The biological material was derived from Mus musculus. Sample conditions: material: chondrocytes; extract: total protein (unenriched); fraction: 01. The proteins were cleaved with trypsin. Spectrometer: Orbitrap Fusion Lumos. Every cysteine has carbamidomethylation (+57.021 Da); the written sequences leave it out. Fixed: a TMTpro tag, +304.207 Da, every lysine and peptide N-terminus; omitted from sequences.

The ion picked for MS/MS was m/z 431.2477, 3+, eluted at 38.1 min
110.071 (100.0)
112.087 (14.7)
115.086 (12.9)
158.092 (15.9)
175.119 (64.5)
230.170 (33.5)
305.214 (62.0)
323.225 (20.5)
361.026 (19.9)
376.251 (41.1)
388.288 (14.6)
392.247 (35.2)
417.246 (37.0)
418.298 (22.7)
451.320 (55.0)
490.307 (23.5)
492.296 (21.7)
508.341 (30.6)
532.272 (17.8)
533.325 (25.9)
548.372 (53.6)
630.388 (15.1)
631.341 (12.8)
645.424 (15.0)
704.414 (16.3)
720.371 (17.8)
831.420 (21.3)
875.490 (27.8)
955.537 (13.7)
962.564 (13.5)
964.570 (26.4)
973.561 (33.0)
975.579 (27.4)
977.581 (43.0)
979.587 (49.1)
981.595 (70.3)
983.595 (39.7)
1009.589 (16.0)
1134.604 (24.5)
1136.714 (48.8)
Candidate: RAEVDLER, probability 0.99
PTMs: only the fixed ones
Monoisotopic mass: 1290.7217 Da
Error: -0.3 ppm
Share of listed intensity explained: 22%
Backbone bonds with an ion: 5 of 7
From protein: CXXC-type zinc finger protein 1 (Cxxc1, Q9CWW7)
Protein positions: 602-609
Neutral mass: 1290.721 Da
Stretches of unproven order: A2-E3, L6-E7
Fragment matches:
110.071 (100.0) ?
112.087 (14.7) immonium R-17
115.086 (12.9) ?
158.092 (15.9) y1-17
175.119 (64.5) y1
230.170 (33.5) ?
305.214 (62.0) whole tag
323.225 (20.5) ?
361.026 (19.9) ?
376.251 (41.1) ?
388.288 (14.6) ?
392.247 (35.2) ?
417.246 (37.0) y3
418.298 (22.7) ?
451.320 (55.0) ?
490.307 (23.5) ?
492.296 (21.7) ?
508.341 (30.6) ?
532.272 (17.8) y4
533.325 (25.9) ?
548.372 (53.6) ?
630.388 (15.1) ?
631.341 (12.8) y5
645.424 (15.0) ?
704.414 (16.3) ?
720.371 (17.8) ?
831.420 (21.3) y7
875.490 (27.8) b5
955.537 (13.7) ?
962.564 (13.5) ?
964.570 (26.4) ?
973.561 (33.0) ?
975.579 (27.4) ?
977.581 (43.0) ?
979.587 (49.1) ?
981.595 (70.3) ?
983.595 (39.7) ?
1009.589 (16.0) ?
1134.604 (24.5) ?
1136.714 (48.8) ?